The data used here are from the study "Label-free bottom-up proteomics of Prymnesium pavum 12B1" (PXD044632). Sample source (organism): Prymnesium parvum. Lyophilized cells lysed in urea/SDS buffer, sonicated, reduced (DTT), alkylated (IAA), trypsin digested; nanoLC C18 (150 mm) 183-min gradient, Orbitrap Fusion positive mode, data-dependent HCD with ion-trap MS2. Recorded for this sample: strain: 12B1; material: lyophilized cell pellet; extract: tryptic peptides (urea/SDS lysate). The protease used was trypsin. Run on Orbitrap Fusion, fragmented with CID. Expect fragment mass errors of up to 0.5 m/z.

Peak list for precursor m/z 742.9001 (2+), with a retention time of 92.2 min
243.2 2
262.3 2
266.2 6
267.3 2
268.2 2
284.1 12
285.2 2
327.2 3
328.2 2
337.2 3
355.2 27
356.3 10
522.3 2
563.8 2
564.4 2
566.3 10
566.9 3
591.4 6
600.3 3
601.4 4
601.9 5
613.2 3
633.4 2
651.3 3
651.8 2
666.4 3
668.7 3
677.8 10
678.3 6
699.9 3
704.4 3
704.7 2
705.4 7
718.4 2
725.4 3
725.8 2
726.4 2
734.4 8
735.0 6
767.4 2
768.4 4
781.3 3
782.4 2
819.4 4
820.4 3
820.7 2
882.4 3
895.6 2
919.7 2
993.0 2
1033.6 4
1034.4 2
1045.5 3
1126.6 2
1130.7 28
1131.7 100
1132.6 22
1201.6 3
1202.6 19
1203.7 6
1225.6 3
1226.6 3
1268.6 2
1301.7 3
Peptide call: SPVAPDVDLPYLAK
Confidence in the match: 98%
Other contenders: none close
Theoretical neutral mass: 1483.7922 Da
Backbone bonds with an ion: 6 of 13
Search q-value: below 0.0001
From protein: Cell division cycle protein 48 (AB1Y20_016926, A0AB34ICJ4)
Stretches of unproven order: S1-V3, D6-V7, P10-K14
Annotation: y5 (591.4), y6 (704.4), y7 (819.4), y9 (1033.6), y10 (1130.7), y10++ (566.3), y11 (1201.6), y11++ (601.4), b3 (284.1), b4 (355.2), b7 (666.4), b8 (781.3), b3-H2O (266.2), b4-H2O (337.2), a4 (327.2), a11 (1126.6)